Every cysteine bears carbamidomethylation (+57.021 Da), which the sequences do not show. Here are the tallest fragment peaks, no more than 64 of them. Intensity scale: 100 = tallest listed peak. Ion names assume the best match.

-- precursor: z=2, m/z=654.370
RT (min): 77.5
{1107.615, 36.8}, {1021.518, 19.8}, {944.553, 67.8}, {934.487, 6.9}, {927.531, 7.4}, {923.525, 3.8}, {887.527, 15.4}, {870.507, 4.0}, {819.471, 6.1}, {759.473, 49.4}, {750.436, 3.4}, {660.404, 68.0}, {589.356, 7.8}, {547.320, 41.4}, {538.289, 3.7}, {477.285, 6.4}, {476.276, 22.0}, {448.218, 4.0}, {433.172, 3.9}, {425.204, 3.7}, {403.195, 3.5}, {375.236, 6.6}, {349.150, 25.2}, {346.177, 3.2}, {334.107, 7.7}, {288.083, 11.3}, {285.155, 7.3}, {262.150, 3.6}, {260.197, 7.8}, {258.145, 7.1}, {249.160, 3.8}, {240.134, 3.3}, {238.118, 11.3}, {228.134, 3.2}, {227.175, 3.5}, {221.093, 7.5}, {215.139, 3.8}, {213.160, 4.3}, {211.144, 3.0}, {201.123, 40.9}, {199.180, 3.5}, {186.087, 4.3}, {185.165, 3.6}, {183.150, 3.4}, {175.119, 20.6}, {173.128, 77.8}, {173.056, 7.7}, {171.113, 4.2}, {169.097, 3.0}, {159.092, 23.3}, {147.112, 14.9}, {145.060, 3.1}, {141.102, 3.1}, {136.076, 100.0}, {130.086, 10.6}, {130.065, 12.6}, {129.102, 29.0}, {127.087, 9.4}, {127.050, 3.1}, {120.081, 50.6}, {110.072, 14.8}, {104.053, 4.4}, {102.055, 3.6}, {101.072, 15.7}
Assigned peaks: 101.072 (Q immonium), 136.076 (Y immonium), 173.128 (a2), 175.119 (y1), 185.165 (int. VI-CO), 186.087 (int. GQ), 201.123 (b2), 213.160 (int. VI), 215.139 (int. TL), 221.093 (int. YG), 228.134 (int. QV), 262.150 (y2), 285.155 (int. GQV), 346.177 (b3-H2O), 349.150 (int. YGQ), 375.236 (y3), 403.195 (b4-H2O), 448.218 (int. YGQV), 547.320 (y5), 660.404 (y6), 759.473 (y7), 870.507 (y8-NH3), 887.527 (y8), 927.531 (y9-NH3), 944.553 (y9), 1107.615 (y10)
First choice: SLYGQVIATLSR (99%)
PTMs: none
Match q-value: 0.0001
Protein: Uncharacterized protein (DPMN_130621, A0A9D4H375)
Protein positions: 297-308
Taxon: Dreissena polymorpha
Measured neutral mass: 1306.725 Da
Residues the ladder does not order: S1-L2, A8-T9

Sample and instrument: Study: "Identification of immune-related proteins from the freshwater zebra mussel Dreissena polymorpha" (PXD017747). This one is from Dreissena polymorpha. Digestion protease: trypsin. The experiment used Q Exactive HF as its mass spectrometer.